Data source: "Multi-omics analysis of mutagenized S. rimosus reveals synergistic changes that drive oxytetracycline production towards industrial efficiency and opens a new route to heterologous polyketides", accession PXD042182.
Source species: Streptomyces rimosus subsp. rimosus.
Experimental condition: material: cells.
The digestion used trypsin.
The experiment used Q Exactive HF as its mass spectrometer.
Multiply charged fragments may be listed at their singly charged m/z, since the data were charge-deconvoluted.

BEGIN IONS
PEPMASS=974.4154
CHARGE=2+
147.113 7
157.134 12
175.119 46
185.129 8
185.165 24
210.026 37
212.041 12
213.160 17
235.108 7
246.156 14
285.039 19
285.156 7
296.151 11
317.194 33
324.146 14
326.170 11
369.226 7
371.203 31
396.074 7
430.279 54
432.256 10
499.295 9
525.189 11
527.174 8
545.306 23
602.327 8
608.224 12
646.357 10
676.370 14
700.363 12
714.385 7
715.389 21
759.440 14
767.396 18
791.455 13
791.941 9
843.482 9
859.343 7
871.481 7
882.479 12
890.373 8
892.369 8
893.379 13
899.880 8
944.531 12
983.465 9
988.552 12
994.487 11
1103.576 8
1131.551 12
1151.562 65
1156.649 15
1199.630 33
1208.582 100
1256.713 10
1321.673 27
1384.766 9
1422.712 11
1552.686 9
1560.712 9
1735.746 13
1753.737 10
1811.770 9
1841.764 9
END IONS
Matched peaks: {"y1+": 175.119, "a2+": 296.151, "b2+": 324.146, "y4+": 432.256, "y8+": 893.379}
Best candidate: HWLGM[+15.9949]LDADAC[+57.0215]DDGTVR, probable, 90%
PTMs: oxidation on M5 and carbamidomethylation on C11 | Precursor error: -4.5 ppm | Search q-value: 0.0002 | Species: Streptomyces rimosus | Order not shown by the fragments: H1-W2, L3-D9, A10-D13, G14-V16